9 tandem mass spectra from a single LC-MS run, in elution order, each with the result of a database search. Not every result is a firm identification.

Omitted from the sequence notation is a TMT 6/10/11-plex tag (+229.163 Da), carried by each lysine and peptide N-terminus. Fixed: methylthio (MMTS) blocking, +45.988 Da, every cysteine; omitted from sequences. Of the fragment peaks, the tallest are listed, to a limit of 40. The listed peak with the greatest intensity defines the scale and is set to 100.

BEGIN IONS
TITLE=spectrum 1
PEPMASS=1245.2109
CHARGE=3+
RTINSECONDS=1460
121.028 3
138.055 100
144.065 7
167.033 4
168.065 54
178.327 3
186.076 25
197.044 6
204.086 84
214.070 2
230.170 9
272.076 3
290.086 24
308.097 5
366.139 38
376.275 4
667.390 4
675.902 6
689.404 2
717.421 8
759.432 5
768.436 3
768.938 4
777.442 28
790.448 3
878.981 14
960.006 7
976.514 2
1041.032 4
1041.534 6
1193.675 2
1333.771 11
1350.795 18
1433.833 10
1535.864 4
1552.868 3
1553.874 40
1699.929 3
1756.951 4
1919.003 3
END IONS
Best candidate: TVTSATAN[+2382.8202]K, 90%
Modified residues: an N-glycan of composition HexNAc4Hex5Fuc1NeuGc2 on N8 | Source protein: Selenoprotein P (Selenop, P70274) | Neutral mass: 3732.611 Da | Order not shown by the fragments: T1-A5, A7-N8
Fragment matches: 138.06 ox HexNAc fragment; 204.09 ox HexNAc; 168.07 ox HexNAc-2H2O; 1553.87 Y1; 366.14 ox HexHexNAc; 777.44 Y1^2; 186.08 ox HexNAc-H2O; 290.09 ox NeuGc-H2O; 1350.80 Y0; 878.98 Y2^2; 230.17 intact tag; 144.07 ox HexNAc fragment; 960.01 Y3^2; 675.90 Y0^2; 1041.53 Y4^2 isotope; 308.10 ox NeuGc; 1041.03 Y4^2; 1756.95 Y2; 376.28 y1; 1699.93 Y1+Fuc; 1919.00 Y3; 790.45 b6; 689.40 b5

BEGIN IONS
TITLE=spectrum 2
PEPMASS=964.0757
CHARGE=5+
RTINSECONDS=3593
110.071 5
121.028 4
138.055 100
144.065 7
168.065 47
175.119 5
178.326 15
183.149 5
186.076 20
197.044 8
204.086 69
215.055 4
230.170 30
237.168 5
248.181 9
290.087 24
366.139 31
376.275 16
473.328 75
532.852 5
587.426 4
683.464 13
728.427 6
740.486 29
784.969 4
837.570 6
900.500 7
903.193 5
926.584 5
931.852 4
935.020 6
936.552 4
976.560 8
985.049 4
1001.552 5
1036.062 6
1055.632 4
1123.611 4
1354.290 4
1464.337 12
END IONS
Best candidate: none found
Neutral mass: 4815.342 Da

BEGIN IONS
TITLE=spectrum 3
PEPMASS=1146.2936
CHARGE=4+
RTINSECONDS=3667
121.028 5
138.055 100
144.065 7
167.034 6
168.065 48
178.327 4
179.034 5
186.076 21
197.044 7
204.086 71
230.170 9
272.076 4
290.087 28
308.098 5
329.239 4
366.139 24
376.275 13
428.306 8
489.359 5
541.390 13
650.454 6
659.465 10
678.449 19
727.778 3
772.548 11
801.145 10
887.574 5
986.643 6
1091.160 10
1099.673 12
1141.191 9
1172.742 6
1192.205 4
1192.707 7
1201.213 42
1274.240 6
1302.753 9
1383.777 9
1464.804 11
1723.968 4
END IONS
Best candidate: VVLHPN[+2382.8202]HSVVDIGLIK as its M+1 isotope, 90%
Modified residues: an N-glycan of composition HexNAc4Hex5Fuc1NeuGc2 on N6 | Source protein: Haptoglobin (Hp, Q61646) | Neutral mass: 4581.145 Da (M+1 peak) | Order not shown by the fragments: P5-H7, S8-V9, G13-L14
Fragment matches: 138.06 ox HexNAc fragment; 204.09 ox HexNAc; 168.07 ox HexNAc-2H2O; 1201.21 Y1^2; 290.09 ox NeuGc-H2O; 366.14 ox HexHexNAc; 186.08 ox HexNAc-H2O; 678.45 b4; 541.39 b3; 376.28 y1; 1099.67 Y0^2; 1464.80 Y4^2; 772.55 y5; 801.15 Y1^3; 659.47 y4; 230.17 intact tag; 1383.78 Y3^2; 1302.75 Y2^2; 428.31 b2; 144.07 ox HexNAc fragment; 1274.24 Y1+Fuc^2; 986.64 y7; 1172.74 y9; 650.45 a4; 489.36 y2; 887.57 y6; 308.10 ox NeuGc; 329.24 b1

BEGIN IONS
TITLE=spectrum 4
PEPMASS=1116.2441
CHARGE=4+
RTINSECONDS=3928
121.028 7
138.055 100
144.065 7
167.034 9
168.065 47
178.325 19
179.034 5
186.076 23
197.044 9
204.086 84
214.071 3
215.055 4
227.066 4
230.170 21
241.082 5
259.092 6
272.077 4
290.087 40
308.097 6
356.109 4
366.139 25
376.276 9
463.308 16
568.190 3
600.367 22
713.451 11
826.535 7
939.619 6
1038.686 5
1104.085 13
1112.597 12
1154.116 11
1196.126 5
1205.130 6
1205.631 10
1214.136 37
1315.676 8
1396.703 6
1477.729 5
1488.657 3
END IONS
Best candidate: FTCN[+2236.7623]QTTDVIIIHSK as its M+1 isotope, 90%
Modified residues: an N-glycan of composition HexNAc4Hex5NeuGc2 on N4 | Source protein: Aminopeptidase N (Anpep, P97449) | Neutral mass: 4460.947 Da (M+1 peak) | Order not shown by the fragments: F1-D8
Fragment matches: 138.06 ox HexNAc fragment; 204.09 ox HexNAc; 168.07 ox HexNAc-2H2O; 290.09 ox NeuGc-H2O; 1214.14 Y1^2; 366.14 ox HexHexNAc; 186.08 ox HexNAc-H2O; 600.37 y3; 230.17 intact tag; 463.31 y2; 1112.60 Y0^2; 713.45 y4; 376.28 y1; 1315.68 Y2^2; 144.07 ox HexNAc fragment; 826.54 y5; 308.10 ox NeuGc; 1396.70 Y3^2; 939.62 y6; 1038.69 y7; 1477.73 Y4^2

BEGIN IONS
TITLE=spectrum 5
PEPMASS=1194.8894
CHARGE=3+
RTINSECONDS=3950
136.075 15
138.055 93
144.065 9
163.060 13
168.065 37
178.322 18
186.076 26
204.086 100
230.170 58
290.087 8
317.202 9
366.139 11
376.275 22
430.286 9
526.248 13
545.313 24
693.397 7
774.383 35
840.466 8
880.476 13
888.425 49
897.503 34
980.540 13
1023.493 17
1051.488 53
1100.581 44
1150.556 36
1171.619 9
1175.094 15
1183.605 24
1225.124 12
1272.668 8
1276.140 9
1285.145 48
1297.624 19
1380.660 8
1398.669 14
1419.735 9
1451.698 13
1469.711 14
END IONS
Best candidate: SLDNDNYVFTAPYFN[+1216.4229]K, 90%
Modified residues: an N-glycan of composition HexNAc2Hex5 on N15 | Source protein: Voltage-dependent calcium channel subunit alpha-2/delta-1 (Cacna2d1, O08532) | Neutral mass: 3581.646 Da | Order not shown by the fragments: N4-D5, P12-N15
Fragment matches: 204.09 ox HexNAc; 138.06 ox HexNAc fragment; 230.17 intact tag; 1051.49 b7; 888.43 b6; 1285.15 Y1^2; 168.07 ox HexNAc-2H2O; 1150.56 b8; 774.38 b5; 897.50 y5; 186.08 ox HexNAc-H2O; 1183.61 Y0^2; 545.31 b3; 376.28 y1; 1297.62 b9; 1023.49 a7; 136.08 imm(Y); 1398.67 b10; 1469.71 b11; 1451.70 b11-H2O; 880.48 y5-NH3; 366.14 ox HexHexNAc; 144.07 ox HexNAc fragment; 317.20 b1; 430.29 b2; 1380.66 b10-H2O

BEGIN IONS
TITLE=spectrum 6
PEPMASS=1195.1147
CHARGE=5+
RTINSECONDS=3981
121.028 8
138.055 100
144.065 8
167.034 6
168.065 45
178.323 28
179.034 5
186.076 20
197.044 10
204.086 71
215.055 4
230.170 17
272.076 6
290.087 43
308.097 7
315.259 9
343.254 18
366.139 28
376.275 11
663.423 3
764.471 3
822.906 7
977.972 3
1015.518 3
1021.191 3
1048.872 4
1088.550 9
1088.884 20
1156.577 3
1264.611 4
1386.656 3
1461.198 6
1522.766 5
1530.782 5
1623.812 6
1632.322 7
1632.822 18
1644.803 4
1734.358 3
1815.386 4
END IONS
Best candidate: LPFSPENTREEDFYVN[+2908.9848]ETSTVK as its M+2 isotope, 90%
Modified residues: an N-glycan of composition HexNAc5Hex6NeuGc3 on N16 | Source protein: Corticosteroid-binding globulin (Serpina6, Q06770) | Neutral mass: 5970.537 Da (M+2 peak) | Order not shown by the fragments: P2-D12, F13-Y14, V15-E17, S19-V21
Fragment matches: 138.06 ox HexNAc fragment; 204.09 ox HexNAc; 168.07 ox HexNAc-2H2O; 290.09 ox NeuGc-H2O; 366.14 ox HexHexNAc; 1088.88 Y1^3 isotope; 186.08 ox HexNAc-H2O; 1632.82 Y1^2 isotope; 343.25 b1; 230.17 intact tag; 376.28 y1; 315.26 a1; 1088.55 Y1^3; 144.07 ox HexNAc fragment; 308.10 ox NeuGc; 822.91 b12^2; 1632.32 Y1^2; 1530.78 Y0^2; 1644.80 b12; 663.42 y4; 764.47 y5; 977.97 b14^2

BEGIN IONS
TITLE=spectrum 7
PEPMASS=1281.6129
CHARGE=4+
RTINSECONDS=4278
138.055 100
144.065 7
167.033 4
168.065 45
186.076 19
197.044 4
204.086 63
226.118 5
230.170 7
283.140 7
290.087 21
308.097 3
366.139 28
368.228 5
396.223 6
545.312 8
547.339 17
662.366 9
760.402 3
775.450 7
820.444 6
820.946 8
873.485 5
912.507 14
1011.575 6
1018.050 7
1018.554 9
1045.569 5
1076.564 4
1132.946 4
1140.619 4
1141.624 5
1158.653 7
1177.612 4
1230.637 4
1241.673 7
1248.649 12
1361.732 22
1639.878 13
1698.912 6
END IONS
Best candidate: unidentified
Neutral mass: 5122.422 Da

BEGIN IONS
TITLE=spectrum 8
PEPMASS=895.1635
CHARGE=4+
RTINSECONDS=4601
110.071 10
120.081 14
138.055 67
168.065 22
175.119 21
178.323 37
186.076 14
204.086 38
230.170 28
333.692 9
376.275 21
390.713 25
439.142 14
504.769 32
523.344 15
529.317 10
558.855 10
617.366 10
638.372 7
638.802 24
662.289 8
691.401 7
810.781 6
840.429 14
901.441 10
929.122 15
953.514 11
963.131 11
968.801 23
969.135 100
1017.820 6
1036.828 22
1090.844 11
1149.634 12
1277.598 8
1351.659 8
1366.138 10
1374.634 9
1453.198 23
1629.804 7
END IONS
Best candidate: unassigned
Neutral mass: 3576.625 Da

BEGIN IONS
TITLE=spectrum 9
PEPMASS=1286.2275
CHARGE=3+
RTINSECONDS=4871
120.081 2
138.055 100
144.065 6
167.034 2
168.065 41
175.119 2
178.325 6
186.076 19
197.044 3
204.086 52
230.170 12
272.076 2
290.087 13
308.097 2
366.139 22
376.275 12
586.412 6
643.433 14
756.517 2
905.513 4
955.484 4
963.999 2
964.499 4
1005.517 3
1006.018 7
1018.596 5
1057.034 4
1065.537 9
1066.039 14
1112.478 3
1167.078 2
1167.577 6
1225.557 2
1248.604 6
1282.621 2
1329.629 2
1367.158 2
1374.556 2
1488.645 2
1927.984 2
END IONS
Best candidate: N[+1929.6719]STLCDLCIGPLK, 90%
Modified residues: an N-glycan of composition HexNAc4Hex5NeuGc1 on N1 | Neutral mass: 3855.661 Da | Order not shown by the fragments: N1-L4, C5-D6, P11-L12
Fragment matches: 138.06 ox HexNAc fragment; 204.09 ox HexNAc; 168.07 ox HexNAc-2H2O; 366.14 ox HexHexNAc; 186.08 ox HexNAc-H2O; 643.43 y4; 1066.04 Y1^2 isotope; 290.09 ox NeuGc-H2O; 230.17 intact tag; 376.28 y1; 1065.54 Y1^2; 586.41 y3; 144.07 ox HexNAc fragment; 1018.60 y7; 905.51 y6; 964.50 Y0^2 isotope; 756.52 y5; 964.00 Y0^2; 308.10 ox NeuGc; 1282.62 y9; 1167.08 Y2^2

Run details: Organism(s): Mus musculus. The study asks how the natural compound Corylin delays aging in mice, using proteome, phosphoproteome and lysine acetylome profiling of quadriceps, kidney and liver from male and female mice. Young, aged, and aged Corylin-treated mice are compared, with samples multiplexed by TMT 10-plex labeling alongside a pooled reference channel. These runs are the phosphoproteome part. Proteolysis: trypsin. The instrument in this experiment was Orbitrap Fusion Lumos.